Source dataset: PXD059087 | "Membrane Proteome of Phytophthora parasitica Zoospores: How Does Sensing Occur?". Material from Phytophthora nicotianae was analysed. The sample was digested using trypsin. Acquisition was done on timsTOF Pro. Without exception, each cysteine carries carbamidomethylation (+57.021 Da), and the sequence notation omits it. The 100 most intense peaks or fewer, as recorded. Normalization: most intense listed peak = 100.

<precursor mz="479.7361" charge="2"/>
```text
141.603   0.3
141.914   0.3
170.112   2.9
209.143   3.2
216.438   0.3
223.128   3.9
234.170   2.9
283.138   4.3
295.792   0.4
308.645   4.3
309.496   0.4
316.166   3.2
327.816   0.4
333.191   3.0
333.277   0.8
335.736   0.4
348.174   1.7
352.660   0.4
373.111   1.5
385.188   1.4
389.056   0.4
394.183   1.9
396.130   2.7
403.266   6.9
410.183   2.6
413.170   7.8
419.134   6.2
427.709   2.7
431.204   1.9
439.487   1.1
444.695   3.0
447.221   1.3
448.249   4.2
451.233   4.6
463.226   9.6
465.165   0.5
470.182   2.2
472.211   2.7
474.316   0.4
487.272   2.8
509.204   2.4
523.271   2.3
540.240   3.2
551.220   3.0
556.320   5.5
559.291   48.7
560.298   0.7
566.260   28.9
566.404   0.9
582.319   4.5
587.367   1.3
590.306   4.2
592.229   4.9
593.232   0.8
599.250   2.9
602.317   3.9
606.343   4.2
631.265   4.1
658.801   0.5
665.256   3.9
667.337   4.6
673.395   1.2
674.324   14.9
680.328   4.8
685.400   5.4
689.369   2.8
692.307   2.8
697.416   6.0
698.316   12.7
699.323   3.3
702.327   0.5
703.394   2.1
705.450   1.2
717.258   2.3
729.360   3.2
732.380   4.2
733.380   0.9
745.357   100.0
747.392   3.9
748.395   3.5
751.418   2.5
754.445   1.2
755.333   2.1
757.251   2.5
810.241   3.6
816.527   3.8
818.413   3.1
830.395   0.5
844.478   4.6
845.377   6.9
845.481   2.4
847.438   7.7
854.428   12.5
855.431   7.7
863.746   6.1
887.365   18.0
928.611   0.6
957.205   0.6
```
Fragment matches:
y2: 333.191
y4: 559.291
y5: 674.324
y6: 745.357
y2-NH3: 316.166
internal ADPE: 413.170
y4 M+1: 560.298
Suggested sequence: NVADPEWK
ID confidence: 0.90
Formula: C43H63N11O14 | Theoretical neutral mass: 957.4556 Da | Matched intensity: 36%